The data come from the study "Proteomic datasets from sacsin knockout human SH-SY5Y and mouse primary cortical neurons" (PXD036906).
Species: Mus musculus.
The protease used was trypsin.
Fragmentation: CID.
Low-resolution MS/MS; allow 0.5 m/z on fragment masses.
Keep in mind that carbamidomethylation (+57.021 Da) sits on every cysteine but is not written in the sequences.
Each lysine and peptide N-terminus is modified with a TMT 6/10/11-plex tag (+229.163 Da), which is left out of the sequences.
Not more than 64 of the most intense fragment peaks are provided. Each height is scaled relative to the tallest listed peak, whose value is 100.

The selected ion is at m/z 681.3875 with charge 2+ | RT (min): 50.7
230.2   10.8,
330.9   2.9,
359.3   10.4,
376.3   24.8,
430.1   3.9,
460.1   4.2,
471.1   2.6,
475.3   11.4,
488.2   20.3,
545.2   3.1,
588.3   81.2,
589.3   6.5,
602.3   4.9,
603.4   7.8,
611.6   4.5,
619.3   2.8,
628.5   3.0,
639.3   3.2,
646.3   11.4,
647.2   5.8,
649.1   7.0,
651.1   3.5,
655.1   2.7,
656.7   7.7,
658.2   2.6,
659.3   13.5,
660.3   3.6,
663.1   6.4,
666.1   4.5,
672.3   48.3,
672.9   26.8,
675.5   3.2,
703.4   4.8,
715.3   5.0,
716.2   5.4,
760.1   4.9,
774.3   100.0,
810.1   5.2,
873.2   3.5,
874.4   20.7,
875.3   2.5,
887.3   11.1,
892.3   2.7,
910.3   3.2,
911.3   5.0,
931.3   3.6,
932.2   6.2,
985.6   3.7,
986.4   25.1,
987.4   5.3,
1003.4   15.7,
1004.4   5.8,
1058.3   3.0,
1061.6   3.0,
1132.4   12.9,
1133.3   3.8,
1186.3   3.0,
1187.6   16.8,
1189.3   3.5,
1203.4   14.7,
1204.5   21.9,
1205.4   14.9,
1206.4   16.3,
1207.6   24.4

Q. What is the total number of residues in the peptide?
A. A total of 8 residues.

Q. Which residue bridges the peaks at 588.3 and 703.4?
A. Here the gap is 115.1, a match for aspartate (D) with its residue mass of 115.0.

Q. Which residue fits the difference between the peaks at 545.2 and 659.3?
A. The two peaks differ by 114.1; this matches asparagine (N), residue mass 114.0.

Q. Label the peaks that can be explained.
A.
376.3	y(1)
475.3	y(2)
588.3	y(3)
703.4	y(4)
874.4	y(6)
1003.4	y(7)
488.2	b(2)
545.2	b(3)
659.3	b(4)
774.3	b(5)
887.3	b(6)
986.4	b(7)
359.3	b(1) or y(1)-17
672.3	p-18(2+)
589.3	y(3)+i
660.3	b(4)+i
875.3	y(6)+i
987.4	b(7)+i
1004.4	y(7)+i

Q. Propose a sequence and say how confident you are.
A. EEGNDLVK - 99%

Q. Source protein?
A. Mitochondrial import receptor subunit TOM34 (Tomm34, Q9CYG7), residues 198 to 205.

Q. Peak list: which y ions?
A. y1, y2, y3, y4, y6 and y7.

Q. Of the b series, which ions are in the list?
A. b2, b3, b4, b5, b6 and b7.